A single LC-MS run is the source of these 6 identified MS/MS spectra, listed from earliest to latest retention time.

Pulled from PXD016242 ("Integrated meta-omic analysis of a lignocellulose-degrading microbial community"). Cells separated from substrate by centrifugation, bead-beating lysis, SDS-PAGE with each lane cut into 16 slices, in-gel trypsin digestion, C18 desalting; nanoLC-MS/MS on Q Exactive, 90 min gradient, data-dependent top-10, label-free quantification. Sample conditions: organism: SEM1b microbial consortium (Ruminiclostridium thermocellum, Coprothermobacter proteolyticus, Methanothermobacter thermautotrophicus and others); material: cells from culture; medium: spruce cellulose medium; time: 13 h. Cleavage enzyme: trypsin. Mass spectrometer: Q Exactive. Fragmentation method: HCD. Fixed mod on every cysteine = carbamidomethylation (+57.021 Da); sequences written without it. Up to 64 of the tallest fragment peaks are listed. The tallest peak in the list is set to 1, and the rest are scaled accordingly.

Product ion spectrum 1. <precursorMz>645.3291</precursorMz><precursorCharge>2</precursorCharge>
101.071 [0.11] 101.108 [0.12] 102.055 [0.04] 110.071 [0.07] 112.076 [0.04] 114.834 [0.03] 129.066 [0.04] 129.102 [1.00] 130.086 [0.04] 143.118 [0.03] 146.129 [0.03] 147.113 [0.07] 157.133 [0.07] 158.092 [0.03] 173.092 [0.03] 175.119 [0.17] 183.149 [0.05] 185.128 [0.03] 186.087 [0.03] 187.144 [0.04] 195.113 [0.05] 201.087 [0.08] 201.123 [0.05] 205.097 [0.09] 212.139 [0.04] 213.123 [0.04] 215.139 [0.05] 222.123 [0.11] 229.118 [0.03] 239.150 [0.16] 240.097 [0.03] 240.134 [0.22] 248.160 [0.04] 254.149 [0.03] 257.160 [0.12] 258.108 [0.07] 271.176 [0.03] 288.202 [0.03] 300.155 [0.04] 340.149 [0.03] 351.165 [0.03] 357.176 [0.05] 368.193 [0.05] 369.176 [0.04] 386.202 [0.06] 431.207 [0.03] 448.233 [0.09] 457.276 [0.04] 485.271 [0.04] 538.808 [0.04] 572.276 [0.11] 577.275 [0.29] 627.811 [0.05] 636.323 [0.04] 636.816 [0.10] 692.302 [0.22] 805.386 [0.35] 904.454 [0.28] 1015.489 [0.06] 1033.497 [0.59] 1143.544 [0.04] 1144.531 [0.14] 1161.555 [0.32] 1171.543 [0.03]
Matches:
1. KQEVLDECLR	0.99
Fragment ions: immonium Q = 101.071, a1 = 101.108, immonium E = 102.055, y1-NH3 = 158.092, y1 = 175.119, EV-CO internal = 201.123, EV internal = 229.118, b2-H2O = 239.150, QE-H2O internal = 240.097, b2-NH3 = 240.134, b2 = 257.160, QE internal = 258.108, y2-NH3 = 271.176, y2 = 288.202, QEV internal = 357.176, b3-H2O = 368.193, b3-NH3 = 369.176, b3 = 386.202, y3-NH3 = 431.207, y3 = 448.233, a4 = 457.276, b4 = 485.271, y9-H2O(2+) = 572.276, y4 = 577.275, p-H2O(2+) = 636.323, p-NH3(2+) = 636.816, y5 = 692.302, y6 = 805.386, y7 = 904.454, y8-H2O = 1015.489, y8 = 1033.497, y9-H2O = 1143.544, y9-NH3 = 1144.531, y9 = 1161.555

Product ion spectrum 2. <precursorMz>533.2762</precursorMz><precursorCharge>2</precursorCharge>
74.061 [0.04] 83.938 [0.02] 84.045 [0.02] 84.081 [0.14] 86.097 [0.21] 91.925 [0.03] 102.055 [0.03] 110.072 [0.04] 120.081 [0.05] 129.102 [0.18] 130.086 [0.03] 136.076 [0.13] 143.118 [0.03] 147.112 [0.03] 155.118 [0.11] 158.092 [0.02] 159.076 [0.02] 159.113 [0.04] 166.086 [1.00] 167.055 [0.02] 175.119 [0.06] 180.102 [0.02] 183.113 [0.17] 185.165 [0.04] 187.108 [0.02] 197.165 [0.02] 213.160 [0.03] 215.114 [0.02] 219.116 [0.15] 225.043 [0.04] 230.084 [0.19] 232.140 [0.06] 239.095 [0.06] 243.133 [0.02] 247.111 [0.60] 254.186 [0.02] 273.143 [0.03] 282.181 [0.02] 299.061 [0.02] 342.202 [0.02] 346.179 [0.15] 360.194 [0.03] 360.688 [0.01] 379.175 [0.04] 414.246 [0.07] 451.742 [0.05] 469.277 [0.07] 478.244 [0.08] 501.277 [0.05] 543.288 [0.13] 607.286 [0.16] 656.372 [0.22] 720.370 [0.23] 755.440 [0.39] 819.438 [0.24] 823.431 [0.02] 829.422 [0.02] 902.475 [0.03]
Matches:
1. VM[Oxidation]VLEVM[Oxidation]GR	0.99
Fragment ions: immonium E-H2O = 84.045, immonium L/I = 86.097, immonium E = 102.055, y1-NH3 = 158.092, y1 = 175.119, b2-CH4SO = 183.113, y2-NH3 = 215.114, a2 = 219.116, y2 = 232.140, b2 = 247.111, b3-CH4SO = 282.181, VLE internal = 342.202, b3 = 346.179, M[Oxidation]VL internal = 360.194, y6(2+) = 360.688, y3 = 379.175, y4-CH4SO = 414.246, y4 = 478.244, p-CH4SO(2+) = 501.277, y5-CH4SO = 543.288, y5 = 607.286, y6-CH4SO = 656.372, y6 = 720.370, y7-CH4SO = 755.440, y7 = 819.438, y8-CH4SO = 902.475

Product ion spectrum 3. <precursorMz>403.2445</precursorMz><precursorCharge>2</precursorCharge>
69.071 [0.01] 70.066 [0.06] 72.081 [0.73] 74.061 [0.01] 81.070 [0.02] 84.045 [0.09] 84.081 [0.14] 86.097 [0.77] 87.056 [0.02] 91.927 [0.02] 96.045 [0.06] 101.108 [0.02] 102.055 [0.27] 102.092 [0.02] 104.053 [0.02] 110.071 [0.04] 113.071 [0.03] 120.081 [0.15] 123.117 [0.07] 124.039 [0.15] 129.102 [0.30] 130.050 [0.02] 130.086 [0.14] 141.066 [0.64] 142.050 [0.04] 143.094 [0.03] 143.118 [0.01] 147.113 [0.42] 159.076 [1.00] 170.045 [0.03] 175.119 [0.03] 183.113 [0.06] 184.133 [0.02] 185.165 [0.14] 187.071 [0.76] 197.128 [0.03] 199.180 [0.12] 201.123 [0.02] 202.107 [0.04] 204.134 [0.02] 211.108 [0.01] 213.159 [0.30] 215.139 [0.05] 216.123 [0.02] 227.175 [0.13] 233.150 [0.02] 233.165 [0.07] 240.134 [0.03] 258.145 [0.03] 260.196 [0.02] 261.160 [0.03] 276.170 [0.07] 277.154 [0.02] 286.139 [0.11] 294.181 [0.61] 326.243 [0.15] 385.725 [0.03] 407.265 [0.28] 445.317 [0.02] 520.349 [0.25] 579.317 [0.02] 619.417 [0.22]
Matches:
1. GEVLLFK	0.98
Fragment ions: immonium V = 72.081, immonium E-H2O = 84.045, immonium K-NH3 = 84.081, immonium L/I = 86.097, immonium K = 101.108, immonium E = 102.055, immonium F = 120.081, y1-H2O = 129.102, y1-NH3 = 130.086, y1 = 147.113, a2 = 159.076, VL-CO internal = 185.165, b2 = 187.071, LL-CO internal = 199.180, VL internal = 213.159, LL internal = 227.175, LF-CO internal = 233.165, a3 = 258.145, LF internal = 261.160, y2-H2O = 276.170, y2-NH3 = 277.154, b3 = 286.139, y2 = 294.181, VLL internal = 326.243, y3 = 407.265, y4 = 520.349, y5 = 619.417

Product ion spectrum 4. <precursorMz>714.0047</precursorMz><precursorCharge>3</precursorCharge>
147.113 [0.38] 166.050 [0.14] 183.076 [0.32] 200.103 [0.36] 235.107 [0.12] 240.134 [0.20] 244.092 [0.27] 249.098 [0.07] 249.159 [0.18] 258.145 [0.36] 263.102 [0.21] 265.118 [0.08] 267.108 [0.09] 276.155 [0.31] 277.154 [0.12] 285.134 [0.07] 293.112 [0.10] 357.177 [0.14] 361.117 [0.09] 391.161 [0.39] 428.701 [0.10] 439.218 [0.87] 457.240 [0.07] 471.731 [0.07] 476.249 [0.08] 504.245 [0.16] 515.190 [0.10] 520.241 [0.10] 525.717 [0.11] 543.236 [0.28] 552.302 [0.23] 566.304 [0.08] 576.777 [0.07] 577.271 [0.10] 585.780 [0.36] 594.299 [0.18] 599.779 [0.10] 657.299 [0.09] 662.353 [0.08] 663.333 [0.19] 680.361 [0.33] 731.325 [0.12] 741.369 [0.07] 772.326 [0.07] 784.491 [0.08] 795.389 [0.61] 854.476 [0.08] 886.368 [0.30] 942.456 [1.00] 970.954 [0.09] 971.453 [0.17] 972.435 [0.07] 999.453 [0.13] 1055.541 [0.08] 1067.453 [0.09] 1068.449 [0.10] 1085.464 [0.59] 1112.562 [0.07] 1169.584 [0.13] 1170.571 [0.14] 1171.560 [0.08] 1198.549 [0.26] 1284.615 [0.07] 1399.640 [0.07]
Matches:
1. AQKEHFDDGGIFDQIYEK	0.99
Fragment ions: y1 = 147.113, b2-NH3 = 183.076, b2 = 200.103, FD-CO internal = 235.107, DQ internal = 244.092, EH-H2O internal = 249.098, IY-CO internal = 249.159, y2-H2O = 258.145, FD internal = 263.102, YE-CO internal = 265.118, EH internal = 267.108, y2 = 276.155, IY internal = 277.154, HF internal = 285.134, YE internal = 293.112, DQI internal = 357.177, FDQ internal = 391.161, b7(2+) = 428.701, y3 = 439.218, b4 = 457.240, y7(2+) = 471.731, IFDQ internal = 504.245, HFDD internal = 515.190, DQIY internal = 520.241, b10(2+) = 543.236, y4 = 552.302, a5 = 566.304, y10-NH3(2+) = 576.777, b5-NH3 = 577.271, b5 = 594.299, b11(2+) = 599.779, y5-H2O = 662.353, y5-NH3 = 663.333, y5 = 680.361, b6 = 741.369, y6 = 795.389, y7 = 942.456, y16(2+) = 970.954, y16(2+) isotope = 971.453, y8 = 1055.541, b10-H2O = 1067.453, b10-H2O isotope = 1068.449, b10 = 1085.464, y9 = 1112.562, y10 = 1169.584, b11 = 1198.549, y11 = 1284.615, y12 = 1399.640

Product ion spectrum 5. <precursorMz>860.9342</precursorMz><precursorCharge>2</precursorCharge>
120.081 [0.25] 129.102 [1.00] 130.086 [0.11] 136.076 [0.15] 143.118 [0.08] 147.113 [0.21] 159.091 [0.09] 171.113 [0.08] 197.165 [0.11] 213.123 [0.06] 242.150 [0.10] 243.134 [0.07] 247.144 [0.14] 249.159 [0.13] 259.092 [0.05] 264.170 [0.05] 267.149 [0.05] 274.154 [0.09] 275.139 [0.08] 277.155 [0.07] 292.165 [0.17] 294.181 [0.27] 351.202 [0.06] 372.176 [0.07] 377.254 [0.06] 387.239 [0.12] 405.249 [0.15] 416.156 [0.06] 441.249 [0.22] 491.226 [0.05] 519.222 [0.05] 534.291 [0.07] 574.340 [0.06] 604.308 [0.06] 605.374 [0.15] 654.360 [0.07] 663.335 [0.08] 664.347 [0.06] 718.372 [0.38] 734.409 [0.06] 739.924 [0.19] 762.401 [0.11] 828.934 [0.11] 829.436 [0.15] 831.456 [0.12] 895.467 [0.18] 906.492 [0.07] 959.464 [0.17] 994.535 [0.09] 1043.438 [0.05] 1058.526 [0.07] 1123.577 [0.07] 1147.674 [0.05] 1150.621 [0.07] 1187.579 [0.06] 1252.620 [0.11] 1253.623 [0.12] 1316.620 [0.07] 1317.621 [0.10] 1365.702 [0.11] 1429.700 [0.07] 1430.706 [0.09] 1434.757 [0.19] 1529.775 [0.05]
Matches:
1. KYIEEVGTM[Oxidation]NVFFK	0.99
Fragment ions: immonium F = 120.081, y1-H2O = 129.102, y1-NH3 = 130.086, immonium Y = 136.076, y1 = 147.113, a2 = 264.170, b2-H2O = 274.154, b2-NH3 = 275.139, y2-NH3 = 277.155, b2 = 292.165, y2 = 294.181, IEE internal = 372.176, a3 = 377.254, b3-H2O = 387.239, b3 = 405.249, y3 = 441.249, b4 = 534.291, y5 = 654.360, b5 = 663.335, a6 = 734.409, b6 = 762.401, p-CH4SO(2+) = 828.934, p-CH4SO(2+) isotope = 829.436, y8-CH4SO = 895.467, y8 = 959.464, y9-CH4SO = 994.535, y9 = 1058.526, y10-CH4SO = 1123.577, y10 = 1187.579, y11-CH4SO = 1252.620, y11-CH4SO isotope = 1253.623, y11 = 1316.620, y11 isotope = 1317.621, y12-CH4SO = 1365.702, y12 = 1429.700, y12 isotope = 1430.706

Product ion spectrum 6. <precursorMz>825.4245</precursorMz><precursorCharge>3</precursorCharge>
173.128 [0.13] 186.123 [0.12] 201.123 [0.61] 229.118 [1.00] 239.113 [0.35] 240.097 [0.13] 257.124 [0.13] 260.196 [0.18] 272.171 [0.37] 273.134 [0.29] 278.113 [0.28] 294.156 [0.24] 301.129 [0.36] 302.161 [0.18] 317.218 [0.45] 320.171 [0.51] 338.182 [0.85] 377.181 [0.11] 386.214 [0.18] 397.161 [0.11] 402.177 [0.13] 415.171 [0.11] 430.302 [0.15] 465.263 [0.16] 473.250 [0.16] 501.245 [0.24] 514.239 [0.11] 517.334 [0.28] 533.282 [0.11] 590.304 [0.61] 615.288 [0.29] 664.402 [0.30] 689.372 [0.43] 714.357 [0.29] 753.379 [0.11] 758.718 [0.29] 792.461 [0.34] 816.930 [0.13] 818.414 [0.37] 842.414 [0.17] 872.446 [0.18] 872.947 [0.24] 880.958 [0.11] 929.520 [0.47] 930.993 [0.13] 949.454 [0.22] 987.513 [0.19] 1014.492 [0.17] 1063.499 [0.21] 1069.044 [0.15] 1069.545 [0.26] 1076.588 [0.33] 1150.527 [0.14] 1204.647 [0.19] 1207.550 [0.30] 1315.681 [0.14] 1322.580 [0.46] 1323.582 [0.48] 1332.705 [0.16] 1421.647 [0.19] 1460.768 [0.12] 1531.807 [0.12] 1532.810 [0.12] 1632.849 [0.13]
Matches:
1. VTHYNVQTAQQQFHQFSLGLK	0.99
Fragment ions: a2 = 173.128, b2 = 201.123, TH internal = 239.113, QQ internal = 257.124, y2 = 260.196, HY-CO internal = 273.134, YN internal = 278.113, HY internal = 301.129, y3 = 317.218, b3-H2O = 320.171, b3 = 338.182, YNV internal = 377.181, THY internal = 402.177, HYN internal = 415.171, y4 = 430.302, y8(2+) = 465.263, a4 = 473.250, b4 = 501.245, HYNV internal = 514.239, y5 = 517.334, b5 = 615.288, y6 = 664.402, b6 = 714.357, y19(3+) = 758.718, y7 = 792.461, y14(2+) = 816.930, b7 = 842.414, y15-NH3(2+) = 872.446, y15-NH3(2+) isotope = 872.947, y15(2+) = 880.958, y8 = 929.520, y17(2+) = 987.513, b9 = 1014.492, y18(2+) = 1069.044, y18(2+) isotope = 1069.545, y9 = 1076.588, y10 = 1204.647, y11-NH3 = 1315.681, y11 = 1332.705, y12 = 1460.768, y13 = 1531.807, y13 isotope = 1532.810, y14 = 1632.849